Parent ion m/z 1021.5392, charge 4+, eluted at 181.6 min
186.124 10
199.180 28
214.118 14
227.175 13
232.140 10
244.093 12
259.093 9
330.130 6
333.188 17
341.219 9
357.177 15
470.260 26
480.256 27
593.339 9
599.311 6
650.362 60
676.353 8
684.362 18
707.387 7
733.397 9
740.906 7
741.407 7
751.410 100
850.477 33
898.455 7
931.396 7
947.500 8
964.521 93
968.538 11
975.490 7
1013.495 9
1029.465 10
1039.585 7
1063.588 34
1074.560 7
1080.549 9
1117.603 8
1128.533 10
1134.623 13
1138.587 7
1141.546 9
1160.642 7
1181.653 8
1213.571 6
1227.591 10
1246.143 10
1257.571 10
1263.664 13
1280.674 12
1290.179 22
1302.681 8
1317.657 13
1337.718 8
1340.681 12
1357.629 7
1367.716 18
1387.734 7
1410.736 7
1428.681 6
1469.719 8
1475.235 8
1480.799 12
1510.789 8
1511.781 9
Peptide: IINELKQENVEGIIVDLRENGGGSLEEAVNVTGLFTGR 99%
Mods: none; Formula: C176H292N50O61; Monoisotopic mass: 4082.1284 Da; Precursor mass error: -0.2 ppm; Backbone bonds with an ion: 19 of 37; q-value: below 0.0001; Protein: Carboxyl-terminal protease (prc, Q8KDJ6); Taxon: Chlorobaculum tepidum; Measured neutral mass: 4082.128 Da; Order not fixed by the main ion series: L5-E8, N9-V10, E11-G12, I14-D16, L17-E26, G37-R38
Fragment ions: 186.124 [internal NV-CO] | 199.180 [a2] | 214.118 [internal NV] | 227.175 [b2] | 232.140 [y2] | 244.093 [internal NE] | 259.093 [internal EE] | 330.130 [internal EEA] | 333.188 [y3] | 341.219 [b3] | 357.177 [internal INE] | 470.260 [b4] | 480.256 [y4] | 593.339 [y5] | 650.362 [y6] | 684.362 [b12++] | 733.397 [y7-H2O] | 740.906 [b13++] | 741.407 [b13++ iso1] | 751.410 [y7] | 850.477 [y8] | 947.500 [y9-NH3] | 964.521 [y9] | 968.538 [b8] | 1063.588 [y10] | 1117.603 [y11-NH3] | 1134.623 [y11] | 1138.587 [y22++] | 1181.653 [b10] | 1263.664 [y12] | 1280.674 [b24-H2O++] | 1367.716 [b12] | 1410.736 [b26++] | 1480.799 [b13] | 1510.789 [b28++]

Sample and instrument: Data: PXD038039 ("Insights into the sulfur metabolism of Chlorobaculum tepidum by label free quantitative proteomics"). organism=Chlorobaculum tepidum TLS. The sample: material: whole cell lysate; time: 40 hours post incubation. Digestion enzyme: trypsin. The technique used to fragment the peptides was HCD.